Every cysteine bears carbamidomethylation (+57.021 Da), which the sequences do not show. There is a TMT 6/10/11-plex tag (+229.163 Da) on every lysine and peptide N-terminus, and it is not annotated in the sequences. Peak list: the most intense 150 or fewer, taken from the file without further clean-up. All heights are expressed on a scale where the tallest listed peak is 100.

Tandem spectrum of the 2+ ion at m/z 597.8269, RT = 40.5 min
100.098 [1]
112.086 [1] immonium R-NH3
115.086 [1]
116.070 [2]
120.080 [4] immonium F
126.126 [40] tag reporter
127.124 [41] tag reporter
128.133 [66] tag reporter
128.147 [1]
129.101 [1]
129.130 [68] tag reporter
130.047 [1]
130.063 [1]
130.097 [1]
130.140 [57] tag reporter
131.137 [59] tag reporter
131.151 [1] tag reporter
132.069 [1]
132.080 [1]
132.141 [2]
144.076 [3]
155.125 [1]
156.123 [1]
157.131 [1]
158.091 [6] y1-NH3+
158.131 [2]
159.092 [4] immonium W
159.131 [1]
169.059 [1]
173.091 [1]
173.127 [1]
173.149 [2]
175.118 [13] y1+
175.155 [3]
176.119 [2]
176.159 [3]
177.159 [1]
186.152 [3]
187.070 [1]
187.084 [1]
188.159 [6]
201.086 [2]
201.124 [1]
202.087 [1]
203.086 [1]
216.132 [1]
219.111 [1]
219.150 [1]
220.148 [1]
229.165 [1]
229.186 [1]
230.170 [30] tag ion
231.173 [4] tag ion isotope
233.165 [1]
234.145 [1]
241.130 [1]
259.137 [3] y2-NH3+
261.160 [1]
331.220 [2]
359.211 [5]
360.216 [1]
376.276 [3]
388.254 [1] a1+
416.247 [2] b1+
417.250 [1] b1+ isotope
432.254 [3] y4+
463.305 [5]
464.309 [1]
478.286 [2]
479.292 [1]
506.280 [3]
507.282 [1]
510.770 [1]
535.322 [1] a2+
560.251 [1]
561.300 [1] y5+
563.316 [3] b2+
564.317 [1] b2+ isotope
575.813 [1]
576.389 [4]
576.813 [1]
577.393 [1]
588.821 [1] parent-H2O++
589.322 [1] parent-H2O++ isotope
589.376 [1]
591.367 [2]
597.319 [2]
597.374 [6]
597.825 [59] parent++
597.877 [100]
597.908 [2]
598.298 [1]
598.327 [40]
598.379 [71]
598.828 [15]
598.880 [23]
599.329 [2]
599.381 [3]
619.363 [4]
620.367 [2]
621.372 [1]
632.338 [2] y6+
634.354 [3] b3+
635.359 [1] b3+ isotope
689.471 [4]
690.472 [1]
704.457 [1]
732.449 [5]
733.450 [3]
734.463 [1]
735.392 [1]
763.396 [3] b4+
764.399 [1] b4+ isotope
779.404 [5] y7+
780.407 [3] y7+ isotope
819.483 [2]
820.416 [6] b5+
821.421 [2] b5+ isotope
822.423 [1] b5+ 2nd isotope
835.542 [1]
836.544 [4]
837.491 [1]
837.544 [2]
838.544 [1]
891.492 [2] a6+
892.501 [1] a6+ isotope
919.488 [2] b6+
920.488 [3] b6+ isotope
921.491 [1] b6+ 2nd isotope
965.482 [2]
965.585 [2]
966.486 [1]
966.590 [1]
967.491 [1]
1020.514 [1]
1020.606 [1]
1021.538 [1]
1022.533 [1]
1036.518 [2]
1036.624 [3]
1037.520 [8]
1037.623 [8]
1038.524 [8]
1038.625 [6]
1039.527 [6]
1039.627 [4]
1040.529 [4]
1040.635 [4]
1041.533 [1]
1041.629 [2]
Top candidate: WFAEGVTR
Confidence: high
Elemental formula: C53[13C]4H84N13[15N]O14
Theoretical neutral mass: 1193.6396 Da
Precursor mass error: -0.3 ppm
Intensity explained: 52%
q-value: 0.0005
Source protein: Glutaminyl-peptide cyclotransferase (HaLaN_09086, A0A699Z2M5)
Position in protein: 10-17
Measured neutral mass: 1193.639 Da
Residues the ladder does not order: none

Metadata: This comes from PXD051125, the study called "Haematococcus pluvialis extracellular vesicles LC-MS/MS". The enzyme used for digestion was trypsin.